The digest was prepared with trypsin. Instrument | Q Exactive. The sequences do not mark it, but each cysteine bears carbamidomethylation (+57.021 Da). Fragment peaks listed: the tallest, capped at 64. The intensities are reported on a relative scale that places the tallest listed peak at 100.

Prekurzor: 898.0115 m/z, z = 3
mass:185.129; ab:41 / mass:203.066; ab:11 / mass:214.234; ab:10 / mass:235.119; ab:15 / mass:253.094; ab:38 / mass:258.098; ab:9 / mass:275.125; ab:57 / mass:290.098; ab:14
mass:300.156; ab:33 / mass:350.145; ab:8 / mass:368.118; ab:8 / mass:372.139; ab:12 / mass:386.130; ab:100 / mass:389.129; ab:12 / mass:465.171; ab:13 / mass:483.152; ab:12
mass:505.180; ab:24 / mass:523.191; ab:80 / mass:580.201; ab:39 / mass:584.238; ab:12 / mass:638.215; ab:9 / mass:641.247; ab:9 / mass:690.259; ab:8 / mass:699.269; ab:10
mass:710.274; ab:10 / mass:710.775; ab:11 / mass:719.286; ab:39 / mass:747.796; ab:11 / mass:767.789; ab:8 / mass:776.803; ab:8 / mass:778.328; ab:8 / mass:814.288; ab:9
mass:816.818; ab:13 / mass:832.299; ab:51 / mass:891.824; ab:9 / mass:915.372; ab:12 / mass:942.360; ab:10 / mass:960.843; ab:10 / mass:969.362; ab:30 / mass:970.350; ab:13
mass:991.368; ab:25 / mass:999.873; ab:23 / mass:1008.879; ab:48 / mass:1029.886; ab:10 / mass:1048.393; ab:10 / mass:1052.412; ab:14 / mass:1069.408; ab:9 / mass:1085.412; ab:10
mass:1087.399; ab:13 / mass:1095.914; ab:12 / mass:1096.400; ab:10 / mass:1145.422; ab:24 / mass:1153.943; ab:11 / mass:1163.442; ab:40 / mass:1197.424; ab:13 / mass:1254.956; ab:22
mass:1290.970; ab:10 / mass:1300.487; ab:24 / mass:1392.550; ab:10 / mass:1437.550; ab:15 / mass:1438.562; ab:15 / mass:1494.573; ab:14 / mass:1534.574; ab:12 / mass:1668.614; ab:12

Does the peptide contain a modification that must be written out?
Nope.

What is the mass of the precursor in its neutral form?
Computed: 2691.013 Da. Method: (m/z − 1.00728) × 3.

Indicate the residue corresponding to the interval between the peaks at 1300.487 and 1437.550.
Delta = 137.063; match: histidine (H) (residue mass 137.059).

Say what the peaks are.
y3 386.13 | y4 523.19 | y5 638.22 | y7 832.30 | y8 969.36 | y10 1163.44 | y11 1300.49 | y12 1437.55 | y12++ 719.29 | y13++ 776.80 | y15++ 891.82 | y17++ 1008.88 | y18++ 1052.41 | y19++ 1095.91 | b2 185.13 | b3 300.16 | b13 1392.55 | b20++ 1085.41 | b21++ 1153.94 | y3-H2O 368.12 | y4-H2O 505.18 | y4-H2O++ 253.09 | y7-H2O 814.29 | y10-H2O 1145.42 | y12-H2O++ 710.27 | y13-H2O 1534.57 | y13-H2O++ 767.79 | y17-H2O++ 999.87 | int DS 203.07 | int PH 235.12 | int HH 275.13 | int SDS 290.10 | int PHD 350.15 | int ADSD 389.13 | int PHDD 465.17 | int HDDD 483.15 | int PHDDD 580.20 | y12-H2O++ iso1 710.78 | y12 iso1 1438.56

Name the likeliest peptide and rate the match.
IADSDSSPHDDDHHGHHGHDHHDD
Certainty: 0.99

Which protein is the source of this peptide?
Superoxide dismutase copper/zinc binding domain-containing protein (DPMN_117744, A0A9D4JL19), residues 242 to 265.

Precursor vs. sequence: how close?
The expected m/z is 898.0107, making the error +0.9 ppm.

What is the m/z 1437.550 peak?
That's y12 at m/z 1437.550, in other words the last 12 residues (HHGHHGHDHHDD), charge 1+.

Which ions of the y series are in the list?
y3, y4, y5, y7, y8, y10, y11, y12, y13, y15, y17, y18 and y19.